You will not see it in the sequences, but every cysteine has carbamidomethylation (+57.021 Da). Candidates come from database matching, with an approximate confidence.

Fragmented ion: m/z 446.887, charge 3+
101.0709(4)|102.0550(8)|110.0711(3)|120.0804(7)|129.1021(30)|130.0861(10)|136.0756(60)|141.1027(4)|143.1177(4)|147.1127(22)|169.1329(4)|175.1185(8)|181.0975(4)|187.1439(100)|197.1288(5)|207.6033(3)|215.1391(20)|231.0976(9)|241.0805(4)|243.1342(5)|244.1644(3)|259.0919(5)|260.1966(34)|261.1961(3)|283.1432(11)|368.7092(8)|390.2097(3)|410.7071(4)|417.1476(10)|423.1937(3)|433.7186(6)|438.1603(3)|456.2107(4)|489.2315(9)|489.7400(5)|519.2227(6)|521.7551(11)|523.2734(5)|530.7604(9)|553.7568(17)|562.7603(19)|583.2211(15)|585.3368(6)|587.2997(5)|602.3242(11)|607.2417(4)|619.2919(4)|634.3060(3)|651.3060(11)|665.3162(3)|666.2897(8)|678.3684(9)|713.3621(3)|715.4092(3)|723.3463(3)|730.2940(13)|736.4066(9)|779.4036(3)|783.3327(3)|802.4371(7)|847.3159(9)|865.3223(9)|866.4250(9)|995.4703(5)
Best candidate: TLEESKEM[Oxidation]DIK
How sure: very strong
Modified residues: oxidation on M8
Theoretical neutral mass: 1337.6384 Da
Protein match: E3 ubiquitin-protein ligase HUWE1 (HUWE1, Q7Z6Z7)
Position in protein: 1703-1713
Organism: Homo sapiens
Neutral mass: 1337.639 Da
Marked peaks: [(187.1439, "a2"), (260.1966, "y2"), (129.1021, "y1-H2O"), (147.1127, "y1"), (215.1391, "b2"), (562.7603, "y9 2+"), (553.7568, "y9-H2O 2+"), (651.3060, "y5"), (130.0861, "y1-NH3"), (866.4250, "y7"), (231.0976, "internal-EE-CO"), (530.7604, "y9-CH4SO 2+"), (489.2315, "y8-H2O 2+"), (102.0550, "imm. E"), (433.7186, "y7 2+"), (587.2997, "y5-CH4SO"), (197.1288, "b2-H2O"), (243.1342, "internal-LE"), (995.4703, "y8"), (259.0919, "internal-EE"), (241.0805, "internal-EE-H2O"), (779.4036, "y6")]

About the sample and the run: organism=Homo sapiens. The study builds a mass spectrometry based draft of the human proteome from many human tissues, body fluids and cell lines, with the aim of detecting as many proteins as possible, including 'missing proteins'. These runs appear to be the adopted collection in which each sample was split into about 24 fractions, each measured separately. Digested with trypsin. Fragmentation by HCD.